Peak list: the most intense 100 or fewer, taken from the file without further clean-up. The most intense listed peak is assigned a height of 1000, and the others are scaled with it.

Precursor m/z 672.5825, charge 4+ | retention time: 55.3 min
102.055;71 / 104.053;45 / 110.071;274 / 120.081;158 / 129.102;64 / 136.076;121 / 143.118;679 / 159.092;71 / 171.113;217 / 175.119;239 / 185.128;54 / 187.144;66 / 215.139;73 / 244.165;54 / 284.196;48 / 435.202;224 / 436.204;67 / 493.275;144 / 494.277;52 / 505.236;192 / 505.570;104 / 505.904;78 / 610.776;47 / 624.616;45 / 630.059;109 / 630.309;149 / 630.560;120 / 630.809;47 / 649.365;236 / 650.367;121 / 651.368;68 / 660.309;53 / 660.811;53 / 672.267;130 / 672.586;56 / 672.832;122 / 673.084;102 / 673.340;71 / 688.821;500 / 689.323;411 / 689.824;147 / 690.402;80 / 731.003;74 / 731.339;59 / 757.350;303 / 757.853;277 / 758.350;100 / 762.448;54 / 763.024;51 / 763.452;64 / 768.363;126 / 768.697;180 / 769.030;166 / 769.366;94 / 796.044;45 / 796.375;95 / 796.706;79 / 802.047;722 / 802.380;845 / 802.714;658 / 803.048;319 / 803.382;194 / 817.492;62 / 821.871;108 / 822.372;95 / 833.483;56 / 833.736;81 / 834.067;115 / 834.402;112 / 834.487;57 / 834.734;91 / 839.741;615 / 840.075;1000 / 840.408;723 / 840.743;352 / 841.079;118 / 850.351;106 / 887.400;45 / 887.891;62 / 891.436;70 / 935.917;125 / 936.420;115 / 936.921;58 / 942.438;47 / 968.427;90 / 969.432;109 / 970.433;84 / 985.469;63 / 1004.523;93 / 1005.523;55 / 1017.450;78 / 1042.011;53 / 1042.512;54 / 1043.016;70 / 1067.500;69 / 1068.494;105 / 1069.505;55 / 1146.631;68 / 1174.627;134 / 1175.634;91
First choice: GLLTIRYPMEHGVVRDWNDMER, 99%
Molecular formula: C117H183N35O34S2
Calculated monoisotopic mass: 2686.3108 Da
Explained intensity: 77%
Protein: Beta-centractin (ACTR1B, P42025)
Taxon: Homo sapiens
Order taken from the database: G1-L2, I5-R6, V14-D16, W17-D19, M20-E21
Fragment matches:
- y20^3+i, 840.075
- y19^3+i, 802.380
- y20^3+2i, 840.408
- y19^3, 802.047
- a2, 143.118
- y19^3+2i, 802.714
- y20^3, 839.741
- y11^2, 688.821
- y11^2+i, 689.323
- y20^3+3i, 840.743
- y19^3+3i, 803.048
- y12^2, 757.350
- y12^2+i, 757.853
- imm(H), 110.071
- y1, 175.119
- y3, 435.202
- b2, 171.113
- y12^3, 505.236
- y18^3+i, 768.697
- y18^3+2i, 769.030
- y20^4+i, 630.309
- y11^2+2i, 689.824
- b10, 1174.627
- y18^3, 768.363
- y15^2, 935.917
- parent^4+i, 672.832
- imm(Y), 136.076
- y20^4+2i, 630.560
- y15^2+i, 936.420
- y20^4, 630.059
- y13^2, 821.871
- y6, 850.351
- y12^3+i, 505.570
- parent^4+2i, 673.084
- y12^2+2i, 758.350
- y13^2+i, 822.372
- y18^3+3i, 769.366
- b10+i, 1175.634
- y16^2, 1017.450
- y12^3+2i, 505.904
- LT internal, 215.139
- parent^4+3i, 673.340
- imm(E), 102.055
- imm(W), 159.092
- a10, 1146.631
- y3+i, 436.204
- LT-CO internal, 187.144
- b7, 817.492
- y15^2+2i, 936.921
- parent^4, 672.586
- y10^2+i, 660.811
- y10^2, 660.309
- b3, 284.196
- y9^2, 610.776
- y20^4+3i, 630.809
- y14^2, 887.400
- imm(M), 104.053

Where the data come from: Origin (species): Homo sapiens. Conditions of this sample: strain: HEK293; material: cells; extract: total proteome; method: SILAC labelling; fraction: 08. Protein cleavage by trypsin. Method used for fragmentation: HCD.